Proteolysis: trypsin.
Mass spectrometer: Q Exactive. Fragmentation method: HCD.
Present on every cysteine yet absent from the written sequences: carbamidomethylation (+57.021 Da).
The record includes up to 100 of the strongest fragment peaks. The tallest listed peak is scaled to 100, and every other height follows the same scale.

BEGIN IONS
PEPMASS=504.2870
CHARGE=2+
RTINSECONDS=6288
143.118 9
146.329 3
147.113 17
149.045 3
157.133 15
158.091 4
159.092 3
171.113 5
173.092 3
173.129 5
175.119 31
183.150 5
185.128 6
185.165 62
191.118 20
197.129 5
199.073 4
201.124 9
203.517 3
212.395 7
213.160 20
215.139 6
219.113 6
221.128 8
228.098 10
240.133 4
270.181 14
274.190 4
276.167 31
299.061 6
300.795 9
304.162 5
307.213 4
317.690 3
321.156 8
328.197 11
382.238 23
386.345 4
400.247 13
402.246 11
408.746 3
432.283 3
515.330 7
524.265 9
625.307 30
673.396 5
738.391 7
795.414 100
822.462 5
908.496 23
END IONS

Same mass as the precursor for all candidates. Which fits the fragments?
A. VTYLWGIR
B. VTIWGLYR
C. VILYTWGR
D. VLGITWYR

Candidate D: VLGITWYR. The b and y ions that match come to 3 for A, 3 for B, 4 for C and 8 for D.

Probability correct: 0.99
Fragment assignments: LG-CO internal 143.118 | y1-NH3 158.091 | imm. W 159.092 | LG internal 171.113 | y1 175.119 | a2 185.165 | IT-H2O internal 197.129 | b2 213.160 | IT internal 215.139 | b3 270.181 | y2-NH3 321.156 | y3 524.265 | y4 625.307 | y5 738.391 | y6 795.414 | y7 908.496